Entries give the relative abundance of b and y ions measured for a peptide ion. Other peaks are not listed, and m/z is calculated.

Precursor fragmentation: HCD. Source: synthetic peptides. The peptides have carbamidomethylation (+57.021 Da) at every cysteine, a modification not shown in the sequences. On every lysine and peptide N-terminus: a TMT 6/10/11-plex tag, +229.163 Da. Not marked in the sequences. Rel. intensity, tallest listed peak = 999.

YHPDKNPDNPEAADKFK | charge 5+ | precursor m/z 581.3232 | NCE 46
- 265.650, 90 <b2(2+)>
- 367.215, 50 <b5(3+)>
- 371.690, 170 <b4(2+)>
- 376.276, 350 <y1>
- 393.234, 999 <b1>
- 405.229, 90 <b6(3+)>
- 437.580, 20 <b7(3+)>
- 440.805, 340 <y3(2+)>
- 455.271, 30 <y8(3+)>
- 475.922, 70 <b8(3+)>
- 498.318, 100 <y4(2+)>
- 523.344, 220 <y2>
- 530.292, 759 <b2>
- 533.837, 180 <y5(2+)>
- 550.319, 50 <b5(2+)>
- 569.355, 390 <y6(2+)>
- 607.340, 160 <b6(2+)>
- 633.877, 120 <y7(2+)>
- 655.867, 10 <b7(2+)>
- 682.403, 110 <y8(2+)>
- 713.380, 70 <b8(2+)>
- 742.372, 110 <b4>
- 770.401, 40 <b9(2+)>
- 880.602, 20 <y3>
- 1066.666, 10 <y5>
- 1137.703, 10 <y6>

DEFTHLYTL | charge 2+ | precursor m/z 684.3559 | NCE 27
- 233.150, 70 <y2>
- 345.197, 10 <b1>
- 396.213, 50 <y3>
- 430.211, 899 <b5(2+)>
- 474.240, 10 <b2>
- 486.753, 999 <b6(2+)>
- 509.297, 10 <y4>
- 568.285, 669 <b7(2+)>
- 618.809, 310 <b8(2+)>
- 621.308, 20 <b3>
- 646.356, 20 <y5>
- 722.356, 80 <b4>
- 859.415, 90 <b5>
- 972.499, 60 <b6>

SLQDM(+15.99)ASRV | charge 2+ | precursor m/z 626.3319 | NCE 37
- 274.187, 60 <y2>
- 317.202, 230 <b1>
- 361.219, 60 <y3>
- 430.286, 160 <b2>
- 432.257, 130 <y4>
- 558.345, 230 <b3>
- 567.792, 130 <b8(2+)>
- 579.292, 200 <y5>
- 673.372, 999 <b4>
- 694.319, 20 <y6>
- 820.407, 50 <b5>
- 822.377, 20 <y7>
- 891.444, 50 <b6>
- 935.461, 40 <y8>
- 978.476, 30 <b7>

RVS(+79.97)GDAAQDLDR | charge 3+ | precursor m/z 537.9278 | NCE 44
- 175.119, 999 <y1>
- 193.639, 390 <b1(2+)>
- 243.174, 20 <b2(2+)>
- 290.146, 110 <y2>
- 386.271, 50 <b1>
- 403.230, 470 <y3>
- 412.697, 110 <b5(2+)>
- 448.215, 40 <b6(2+)>
- 483.734, 20 <b7(2+)>
- 518.257, 150 <y4>
- 646.315, 120 <y5>
- 717.353, 100 <y6>
- 788.390, 130 <y7>
- 903.417, 20 <y8>
- 960.438, 20 <y9>

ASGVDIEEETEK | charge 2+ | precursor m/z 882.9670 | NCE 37
- 301.207, 440 <b1>
- 376.276, 579 <y1>
- 388.239, 230 <b2>
- 445.261, 310 <b3>
- 505.318, 200 <y2>
- 544.329, 210 <b4>
- 606.366, 290 <y3>
- 659.356, 999 <b5>
- 735.409, 160 <y4>
- 772.440, 160 <b6>
- 864.451, 150 <y5>
- 901.483, 180 <b7>
- 993.494, 140 <y6>
- 1030.525, 130 <b8>
- 1106.578, 200 <y7>
- 1159.568, 110 <b9>
- 1221.605, 100 <y8>
- 1260.616, 40 <b10>
- 1320.673, 20 <y9>
- 1377.695, 50 <y10>
- 1389.658, 60 <b11>
- 1464.727, 80 <y11>

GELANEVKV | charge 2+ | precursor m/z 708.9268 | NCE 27
- 287.192, 80 <b1>
- 416.234, 360 <b2>
- 475.344, 290 <y2>
- 501.313, 40 <y7(2+)>
- 529.318, 190 <b3>
- 574.413, 310 <y3>
- 600.355, 200 <b4>
- 650.387, 999 <b8(2+)>
- 703.455, 90 <y4>
- 714.398, 130 <b5>
- 817.498, 170 <y5>
- 843.441, 210 <b6>
- 888.535, 150 <y6>
- 1001.619, 120 <y7>